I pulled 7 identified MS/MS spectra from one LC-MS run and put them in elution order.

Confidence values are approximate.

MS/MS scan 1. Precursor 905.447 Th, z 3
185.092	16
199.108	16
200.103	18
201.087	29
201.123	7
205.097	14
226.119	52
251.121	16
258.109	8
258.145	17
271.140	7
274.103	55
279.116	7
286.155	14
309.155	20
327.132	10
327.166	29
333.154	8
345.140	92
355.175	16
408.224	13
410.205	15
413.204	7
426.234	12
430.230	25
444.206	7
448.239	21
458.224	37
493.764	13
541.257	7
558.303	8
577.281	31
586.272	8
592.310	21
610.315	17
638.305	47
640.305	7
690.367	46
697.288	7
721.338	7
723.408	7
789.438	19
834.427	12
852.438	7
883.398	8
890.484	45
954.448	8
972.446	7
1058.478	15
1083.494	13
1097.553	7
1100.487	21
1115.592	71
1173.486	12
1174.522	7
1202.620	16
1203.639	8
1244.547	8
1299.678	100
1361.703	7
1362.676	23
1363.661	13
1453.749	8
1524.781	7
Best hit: SGEAIGNNGTAAGAAATPSPQTVIETAEK via the M+1 peak
Match confidence: 0.90
Modifications: none; Elemental formula: C112H185N33O45; Calculated monoisotopic mass: 2712.3202 Da; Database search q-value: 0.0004
Assignments:
185.092	16 (internal PS)
199.108	16 (internal TP)
200.103	18 (internal AAG)
201.087	29 (internal EA)
201.123	7 (internal TV)
205.097	14 (?)
226.119	52 (internal PQ)
251.121	16 (?)
258.109	8 (internal GEA)
258.145	17 (y(2)-18)
271.140	7 (internal AAGA)
274.103	55 (b(3))
279.116	7 (?)
286.155	14 (?)
309.155	20 (internal PQT-18)
327.132	10 (b(4)-18)
327.166	29 (internal PQT)
333.154	8 (?)
345.140	92 (b(4))
355.175	16 (?)
408.224	13 (?)
410.205	15 (internal PSPQ)
413.204	7 (?)
426.234	12 (internal PQTV)
430.230	25 (y(4)-18)
444.206	7 (?)
448.239	21 (y(4))
458.224	37 (b(5))
493.764	13 (?)
541.257	7 (?)
558.303	8 (y(10)^2)
577.281	31 (y(5))
586.272	8 (?)
592.310	21 (?)
610.315	17 (internal PSPQTV)
638.305	47 (?)
640.305	7 (?)
690.367	46 (y(6))
697.288	7 (?)
721.338	7 (?)
723.408	7 (?)
789.438	19 (y(7))
834.427	12 (?)
852.438	7 (?)
883.398	8 (b(10)-18)
890.484	45 (y(8))
954.448	8 (?)
972.446	7 (b(11))
1058.478	15 (?)
1083.494	13 (?)
1097.553	7 (?)
1100.487	21 (b(13))
1115.592	71 (y(10))
1173.486	12 (?)
1174.522	7 (?)
1202.620	16 (y(11))
1203.639	8 (?)
1244.547	8 (?)
1299.678	100 (y(12))
1361.703	7 (?)
1362.676	23 (?)
1363.661	13 (?)
1453.749	8 (y(14)-18)
1524.781	7 (y(15)-18)

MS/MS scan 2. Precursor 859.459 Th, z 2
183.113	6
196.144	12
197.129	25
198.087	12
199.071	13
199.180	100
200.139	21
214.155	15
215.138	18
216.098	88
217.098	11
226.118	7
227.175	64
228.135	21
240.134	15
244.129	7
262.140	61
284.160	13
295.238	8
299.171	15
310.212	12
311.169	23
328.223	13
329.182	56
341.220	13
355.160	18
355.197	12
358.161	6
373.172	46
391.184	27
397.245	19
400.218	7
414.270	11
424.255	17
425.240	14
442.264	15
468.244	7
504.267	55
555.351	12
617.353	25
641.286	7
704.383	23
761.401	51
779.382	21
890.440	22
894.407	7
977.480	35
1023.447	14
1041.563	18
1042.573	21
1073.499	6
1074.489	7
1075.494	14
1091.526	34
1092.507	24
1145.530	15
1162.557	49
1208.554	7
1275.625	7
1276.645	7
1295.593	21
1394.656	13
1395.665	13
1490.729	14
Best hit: LLTNLANSEGSLLEDK via the M+1 peak
Match confidence: 0.99
Modifications: none; Elemental formula: C73H125N19O28; Calculated monoisotopic mass: 1715.8941 Da; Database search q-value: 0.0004
Assignments:
183.113	6 (?)
196.144	12 (?)
197.129	25 (internal LT-18)
198.087	12 (internal TN-18)
199.071	13 (?)
199.180	100 (a(2))
200.139	21 (internal NL-28)
214.155	15 (?)
215.138	18 (internal LT)
216.098	88 (internal TN)
217.098	11 (?)
226.118	7 (?)
227.175	64 (b(2))
228.135	21 (internal NL)
240.134	15 (?)
244.129	7 (y(2)-18)
262.140	61 (y(2))
284.160	13 (?)
295.238	8 (?)
299.171	15 (internal NLA)
310.212	12 (b(3)-18)
311.169	23 (internal LTN-18)
328.223	13 (b(3))
329.182	56 (internal LTN)
341.220	13 (?)
355.160	18 (?)
355.197	12 (?)
358.161	6 (internal LED)
373.172	46 (y(3)-18)
391.184	27 (y(3))
397.245	19 (?)
400.218	7 (internal TNLA)
414.270	11 (a(4))
424.255	17 (b(4)-18)
425.240	14 (b(4)-17)
442.264	15 (b(4))
468.244	7 (?)
504.267	55 (y(4))
555.351	12 (b(5))
617.353	25 (y(5))
641.286	7 (?)
704.383	23 (y(6))
761.401	51 (y(7))
779.382	21 (?)
890.440	22 (y(8))
894.407	7 (?)
977.480	35 (y(9))
1023.447	14 (?)
1041.563	18 (?)
1042.573	21 (?)
1073.499	6 (y(10)-18)
1074.489	7 (y(10)-17)
1075.494	14 (y(10)-17 M+1)
1091.526	34 (y(10))
1092.507	24 (?)
1145.530	15 (y(11)-17)
1162.557	49 (y(11))
1208.554	7 (?)
1275.625	7 (y(12))
1276.645	7 (?)
1295.593	21 (?)
1394.656	13 (?)
1395.665	13 (?)
1490.729	14 (y(14))

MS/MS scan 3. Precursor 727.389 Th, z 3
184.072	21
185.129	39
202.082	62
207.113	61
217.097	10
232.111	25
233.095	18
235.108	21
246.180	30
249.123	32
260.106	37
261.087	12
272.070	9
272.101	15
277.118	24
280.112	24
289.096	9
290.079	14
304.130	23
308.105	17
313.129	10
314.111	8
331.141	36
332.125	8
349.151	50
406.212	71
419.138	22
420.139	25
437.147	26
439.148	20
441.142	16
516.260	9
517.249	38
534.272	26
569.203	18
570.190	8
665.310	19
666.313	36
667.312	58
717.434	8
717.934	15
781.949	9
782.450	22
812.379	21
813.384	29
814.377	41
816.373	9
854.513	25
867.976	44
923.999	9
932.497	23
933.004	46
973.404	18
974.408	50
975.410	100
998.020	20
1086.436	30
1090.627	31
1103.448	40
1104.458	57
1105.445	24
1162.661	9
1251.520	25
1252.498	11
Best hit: ALMEGDEAALAPRPSLPATLR via the M+1 peak
Match confidence: 0.90
Modifications: none; Elemental formula: C94H159N27O30S; Calculated monoisotopic mass: 2178.1467 Da; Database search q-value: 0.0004
Assignments:
184.072	21 (?)
185.129	39 (b(2))
202.082	62 (?)
207.113	61 (?)
217.097	10 (?)
232.111	25 (?)
233.095	18 (?)
235.108	21 (?)
246.180	30 (?)
249.123	32 (?)
260.106	37 (?)
261.087	12 (?)
272.070	9 (?)
272.101	15 (?)
277.118	24 (?)
280.112	24 (?)
289.096	9 (?)
290.079	14 (?)
304.130	23 (?)
308.105	17 (?)
313.129	10 (?)
314.111	8 (?)
331.141	36 (?)
332.125	8 (?)
349.151	50 (?)
406.212	71 (?)
419.138	22 (?)
420.139	25 (?)
437.147	26 (?)
439.148	20 (?)
441.142	16 (?)
516.260	9 (?)
517.249	38 (?)
534.272	26 (?)
569.203	18 (?)
570.190	8 (?)
665.310	19 (?)
666.313	36 (?)
667.312	58 (?)
717.434	8 (y(14)^2)
717.934	15 (y(14)^2 M+1)
781.949	9 (y(15)^2)
782.450	22 (y(15)^2 M+1)
812.379	21 (?)
813.384	29 (?)
814.377	41 (?)
816.373	9 (?)
854.513	25 (y(8))
867.976	44 (y(17)^2)
923.999	9 (y(18)-17^2)
932.497	23 (y(18)^2)
933.004	46 (y(18)^2 M+1)
973.404	18 (?)
974.408	50 (?)
975.410	100 (?)
998.020	20 (y(19)^2)
1086.436	30 (?)
1090.627	31 (y(10)-17)
1103.448	40 (?)
1104.458	57 (?)
1105.445	24 (?)
1162.661	9 (?)
1251.520	25 (?)
1252.498	11 (?)

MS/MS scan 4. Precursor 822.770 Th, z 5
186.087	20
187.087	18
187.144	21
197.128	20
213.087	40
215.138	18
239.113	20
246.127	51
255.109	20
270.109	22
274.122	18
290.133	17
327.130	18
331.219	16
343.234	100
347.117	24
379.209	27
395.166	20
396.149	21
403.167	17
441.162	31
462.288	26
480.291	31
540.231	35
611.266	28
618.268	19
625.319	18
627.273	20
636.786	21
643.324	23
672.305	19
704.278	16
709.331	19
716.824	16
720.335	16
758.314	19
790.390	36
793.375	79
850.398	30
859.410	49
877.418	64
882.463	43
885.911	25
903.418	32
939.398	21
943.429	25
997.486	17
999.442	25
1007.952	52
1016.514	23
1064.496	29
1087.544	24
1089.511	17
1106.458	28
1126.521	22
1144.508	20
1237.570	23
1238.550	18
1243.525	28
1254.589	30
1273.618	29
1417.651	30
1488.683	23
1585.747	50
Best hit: LQHTYFSPDGGSAAAMWC[+57.0215]IEDANPAYQEDMRDHPVK via the M+2 peak
Match confidence: 0.99
Modifications: carbamidomethylation on C18; Elemental formula: C178H259N49O58S3; Calculated monoisotopic mass: 4106.7986 Da; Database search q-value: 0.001
Assignments:
186.087	20 (internal AN)
187.087	18 (?)
187.144	21 (?)
197.128	20 (internal PV)
213.087	40 (internal PD)
215.138	18 (?)
239.113	20 (internal HT)
246.127	51 (internal C[+57.0215]I-28)
255.109	20 (?)
270.109	22 (internal PDG)
274.122	18 (internal C[+57.0215]I)
290.133	17 (?)
327.130	18 (internal PDGG)
331.219	16 (?)
343.234	100 (y(3))
347.117	24 (internal WC[+57.0215])
379.209	27 (b(3))
395.166	20 (?)
396.149	21 (?)
403.167	17 (internal C[+57.0215]IE)
441.162	31 (?)
462.288	26 (?)
480.291	31 (y(4))
540.231	35 (?)
611.266	28 (?)
618.268	19 (?)
625.319	18 (b(5)-18)
627.273	20 (?)
636.786	21 (b(12)-18^2)
643.324	23 (b(5))
672.305	19 (y(17)^3)
704.278	16 (?)
709.331	19 (y(11)^2)
716.824	16 (b(14)^2)
720.335	16 (?)
758.314	19 (?)
790.390	36 (b(6))
793.375	79 (y(13)^2)
850.398	30 (y(14)^2)
859.410	49 (b(7)-18)
877.418	64 (b(7))
882.463	43 (y(7))
885.911	25 (y(15)^2)
903.418	32 (?)
939.398	21 (?)
943.429	25 (y(16)^2)
997.486	17 (y(8))
999.442	25 (y(17)-17^2)
1007.952	52 (y(17)^2)
1016.514	23 (?)
1064.496	29 (y(18)^2)
1087.544	24 (?)
1089.511	17 (b(9))
1106.458	28 (?)
1126.521	22 (y(9))
1144.508	20 (y(19)^2)
1237.570	23 (?)
1238.550	18 (?)
1243.525	28 (?)
1254.589	30 (y(10))
1273.618	29 (?)
1417.651	30 (y(11))
1488.683	23 (y(12))
1585.747	50 (y(13))

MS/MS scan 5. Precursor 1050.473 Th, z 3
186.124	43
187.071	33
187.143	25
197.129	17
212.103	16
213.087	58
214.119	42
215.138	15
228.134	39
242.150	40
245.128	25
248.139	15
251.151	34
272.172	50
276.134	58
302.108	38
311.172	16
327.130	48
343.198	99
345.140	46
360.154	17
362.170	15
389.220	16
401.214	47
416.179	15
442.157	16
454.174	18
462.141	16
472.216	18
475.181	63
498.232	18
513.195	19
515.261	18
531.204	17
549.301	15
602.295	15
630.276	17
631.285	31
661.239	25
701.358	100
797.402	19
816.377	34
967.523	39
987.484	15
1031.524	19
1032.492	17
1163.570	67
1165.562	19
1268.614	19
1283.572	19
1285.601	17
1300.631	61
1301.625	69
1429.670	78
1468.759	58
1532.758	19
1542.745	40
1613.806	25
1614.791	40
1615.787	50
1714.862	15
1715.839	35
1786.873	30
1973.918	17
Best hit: VAGTDADAPDFDGEATALEHISFDVSNPER via the M+3 peak
Match confidence: 0.90
Modifications: none; Elemental formula: C134H200N36O52; Calculated monoisotopic mass: 3145.4112 Da; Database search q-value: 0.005
Assignments:
186.124	43 (?)
187.071	33 (?)
187.143	25 (?)
197.129	17 (?)
212.103	16 (?)
213.087	58 (?)
214.119	42 (?)
215.138	15 (?)
228.134	39 (b(3))
242.150	40 (?)
245.128	25 (?)
248.139	15 (?)
251.151	34 (?)
272.172	50 (?)
276.134	58 (?)
302.108	38 (?)
311.172	16 (b(4)-18)
327.130	48 (?)
343.198	99 (?)
345.140	46 (internal AGTD)
360.154	17 (internal PDF)
362.170	15 (internal FDV)
389.220	16 (?)
401.214	47 (y(3))
416.179	15 (internal DVSN)
442.157	16 (?)
454.174	18 (?)
462.141	16 (?)
472.216	18 (?)
475.181	63 (internal PDFD)
498.232	18 (y(4)-17)
513.195	19 (?)
515.261	18 (y(4))
531.204	17 (?)
549.301	15 (?)
602.295	15 (y(5))
630.276	17 (b(7))
631.285	31 (b(7) M+1)
661.239	25 (?)
701.358	100 (y(6))
797.402	19 (?)
816.377	34 (y(7))
967.523	39 (?)
987.484	15 (?)
1031.524	19 (?)
1032.492	17 (y(9)-18)
1163.570	67 (y(10))
1165.562	19 (?)
1268.614	19 (?)
1283.572	19 (?)
1285.601	17 (?)
1300.631	61 (y(11))
1301.625	69 (y(11) M+1)
1429.670	78 (y(12))
1468.759	58 (?)
1532.758	19 (?)
1542.745	40 (y(13))
1613.806	25 (y(14))
1614.791	40 (?)
1615.787	50 (?)
1714.862	15 (y(15))
1715.839	35 (?)
1786.873	30 (?)
1973.918	17 (?)

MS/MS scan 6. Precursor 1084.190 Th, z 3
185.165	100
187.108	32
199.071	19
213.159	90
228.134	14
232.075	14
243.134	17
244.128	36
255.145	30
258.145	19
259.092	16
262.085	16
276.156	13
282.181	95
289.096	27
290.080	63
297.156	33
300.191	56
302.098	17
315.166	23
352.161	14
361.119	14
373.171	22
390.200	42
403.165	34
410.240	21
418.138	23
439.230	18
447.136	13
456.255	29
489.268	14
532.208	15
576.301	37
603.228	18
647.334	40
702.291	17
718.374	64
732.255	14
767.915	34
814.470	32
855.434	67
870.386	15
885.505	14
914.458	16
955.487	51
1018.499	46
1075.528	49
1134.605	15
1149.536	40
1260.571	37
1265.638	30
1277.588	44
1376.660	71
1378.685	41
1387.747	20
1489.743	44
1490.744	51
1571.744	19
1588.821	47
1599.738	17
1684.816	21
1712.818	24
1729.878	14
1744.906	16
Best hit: LVSVGAC[+57.0215]ELEDSDEGVVIVQMYHAASVNEK via the M+2 peak
Match confidence: 0.99
Modifications: carbamidomethylation on C7; Elemental formula: C138H222N36O50S2; Calculated monoisotopic mass: 3247.5377 Da; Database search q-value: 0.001
Assignments:
185.165	100 (a(2))
187.108	32 (internal VS)
199.071	19 (?)
213.159	90 (b(2))
228.134	14 (internal VQ)
232.075	14 (internal AC[+57.0215])
243.134	17 (internal EL)
244.128	36 (internal SVG)
255.145	30 (?)
258.145	19 (y(2)-18)
259.092	16 (?)
262.085	16 (internal C[+57.0215]E-28)
276.156	13 (y(2))
282.181	95 (b(3)-18)
289.096	27 (internal GAC[+57.0215])
290.080	63 (internal C[+57.0215]E)
297.156	33 (?)
300.191	56 (b(3))
302.098	17 (internal DEG)
315.166	23 (y(6)-18^2)
352.161	14 (?)
361.119	14 (internal AC[+57.0215]E)
373.171	22 (y(3)-17)
390.200	42 (y(3))
403.165	34 (internal C[+57.0215]EL)
410.240	21 (?)
418.138	23 (internal GAC[+57.0215]E)
439.230	18 (?)
447.136	13 (internal EDSD)
456.255	29 (?)
489.268	14 (y(4))
532.208	15 (internal C[+57.0215]ELE)
576.301	37 (y(5))
603.228	18 (?)
647.334	40 (y(6))
702.291	17 (?)
718.374	64 (y(7))
732.255	14 (?)
767.915	34 (?)
814.470	32 (?)
855.434	67 (y(8))
870.386	15 (?)
885.505	14 (?)
914.458	16 (?)
955.487	51 (?)
1018.499	46 (y(9))
1075.528	49 (?)
1134.605	15 (?)
1149.536	40 (y(10))
1260.571	37 (b(12))
1265.638	30 (?)
1277.588	44 (y(11))
1376.660	71 (y(12))
1378.685	41 (?)
1387.747	20 (?)
1489.743	44 (y(13))
1490.744	51 (y(13) M+1)
1571.744	19 (?)
1588.821	47 (y(14))
1599.738	17 (?)
1684.816	21 (?)
1712.818	24 (?)
1729.878	14 (?)
1744.906	16 (y(16))

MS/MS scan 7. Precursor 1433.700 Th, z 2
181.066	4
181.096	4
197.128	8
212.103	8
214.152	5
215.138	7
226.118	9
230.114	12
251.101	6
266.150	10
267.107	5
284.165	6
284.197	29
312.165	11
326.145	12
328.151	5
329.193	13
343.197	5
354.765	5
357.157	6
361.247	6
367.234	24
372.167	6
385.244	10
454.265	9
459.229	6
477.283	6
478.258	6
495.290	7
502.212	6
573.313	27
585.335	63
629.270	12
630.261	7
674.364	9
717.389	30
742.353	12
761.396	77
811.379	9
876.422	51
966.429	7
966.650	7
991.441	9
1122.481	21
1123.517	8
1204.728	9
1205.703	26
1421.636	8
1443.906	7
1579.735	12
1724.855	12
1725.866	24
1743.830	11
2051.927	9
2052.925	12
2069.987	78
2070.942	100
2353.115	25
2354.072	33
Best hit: GLLTQPSVPTEYGTSLVMDDSTPFPGR via the M+1 peak
Match confidence: 0.90
Modifications: none; Elemental formula: C126H197N31O43S; Calculated monoisotopic mass: 2864.3902 Da; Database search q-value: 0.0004
Assignments:
181.066	4 (?)
181.096	4 (?)
197.128	8 (internal VP)
212.103	8 (internal TQ-18)
214.152	5 (?)
215.138	7 (internal LT)
226.118	9 (internal QP)
230.114	12 (internal TQ)
251.101	6 (?)
266.150	10 (?)
267.107	5 (?)
284.165	6 (?)
284.197	29 (b(3))
312.165	11 (y(3)-17)
326.145	12 (?)
328.151	5 (internal PTE)
329.193	13 (y(3))
343.197	5 (internal LTQ)
354.765	5 (?)
357.157	6 (?)
361.247	6 (?)
367.234	24 (b(4)-18)
372.167	6 (?)
385.244	10 (b(4))
454.265	9 (?)
459.229	6 (y(4)-17)
477.283	6 (?)
478.258	6 (?)
495.290	7 (b(5)-18)
502.212	6 (?)
573.313	27 (y(5))
585.335	63 (?)
629.270	12 (?)
630.261	7 (?)
674.364	9 (y(6))
717.389	30 (?)
742.353	12 (?)
761.396	77 (y(7))
811.379	9 (?)
876.422	51 (y(8))
966.429	7 (?)
966.650	7 (?)
991.441	9 (y(9))
1122.481	21 (y(10))
1123.517	8 (?)
1204.728	9 (?)
1205.703	26 (?)
1421.636	8 (?)
1443.906	7 (?)
1579.735	12 (y(15))
1724.855	12 (?)
1725.866	24 (?)
1743.830	11 (?)
2051.927	9 (y(19)-18)
2052.925	12 (y(19)-17)
2069.987	78 (y(19))
2070.942	100 (?)
2353.115	25 (y(22))
2354.072	33 (?)

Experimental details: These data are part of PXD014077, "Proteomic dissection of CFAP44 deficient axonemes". Sample from Leishmania mexicana MHOM/GT/2001/U1103. The study asks how loss of the axonemal protein CFAP44 changes the protein composition of the Leishmania mexicana flagellar axoneme. Flagellar skeletons were purified from CFAP44 knockout promastigotes and the parental Cas9 T7 line and compared by label-free quantitative proteomics. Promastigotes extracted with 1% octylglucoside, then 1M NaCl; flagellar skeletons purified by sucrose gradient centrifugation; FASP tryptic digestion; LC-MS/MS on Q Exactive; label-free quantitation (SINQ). Protease: trypsin. Data were collected with HCD fragmentation on Q Exactive.